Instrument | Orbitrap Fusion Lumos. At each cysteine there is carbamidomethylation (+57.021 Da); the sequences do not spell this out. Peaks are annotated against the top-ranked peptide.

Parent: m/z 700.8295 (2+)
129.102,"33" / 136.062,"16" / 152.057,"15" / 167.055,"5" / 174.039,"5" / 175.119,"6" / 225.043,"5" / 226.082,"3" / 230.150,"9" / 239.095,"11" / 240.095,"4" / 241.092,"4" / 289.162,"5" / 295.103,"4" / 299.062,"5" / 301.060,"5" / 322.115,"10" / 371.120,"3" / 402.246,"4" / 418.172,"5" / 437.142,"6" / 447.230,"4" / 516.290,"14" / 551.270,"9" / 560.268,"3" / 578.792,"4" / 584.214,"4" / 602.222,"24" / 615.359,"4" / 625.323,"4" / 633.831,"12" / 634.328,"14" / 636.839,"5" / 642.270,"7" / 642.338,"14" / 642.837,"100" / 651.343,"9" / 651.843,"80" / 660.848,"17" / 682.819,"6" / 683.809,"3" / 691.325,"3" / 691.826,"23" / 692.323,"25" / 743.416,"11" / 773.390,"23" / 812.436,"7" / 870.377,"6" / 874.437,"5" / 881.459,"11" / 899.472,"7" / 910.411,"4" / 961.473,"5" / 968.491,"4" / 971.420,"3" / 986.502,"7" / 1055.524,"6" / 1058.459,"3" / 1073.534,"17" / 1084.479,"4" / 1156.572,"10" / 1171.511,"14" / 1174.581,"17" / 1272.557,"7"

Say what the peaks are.
y1 (175.119) | b2 (230.150) | y2 (289.162) | y3 (402.246) | y4 (516.290) | b6-H3PO4 (560.268) | y5 (615.359) | precursor-H3PO4++ (651.843) | precursor-H2O++ (691.826) | precursor-NH3++ (692.323) | y6 (743.416) | y7-H3PO4 (812.436) | y8-H3PO4 (899.472) | y7 (910.411) | y9-H3PO4 (986.502) | y10-H3PO4 (1073.534) | y9 (1084.479) | y10 (1171.511) | y11-H3PO4 (1174.581) | y11 (1272.557)

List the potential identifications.
KTSSSS[Phospho]QVNLNR (prob. 95%)

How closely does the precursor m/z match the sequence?
Since the calculated m/z is 700.8301, the error works out to -0.9 ppm.

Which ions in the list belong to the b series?
b2.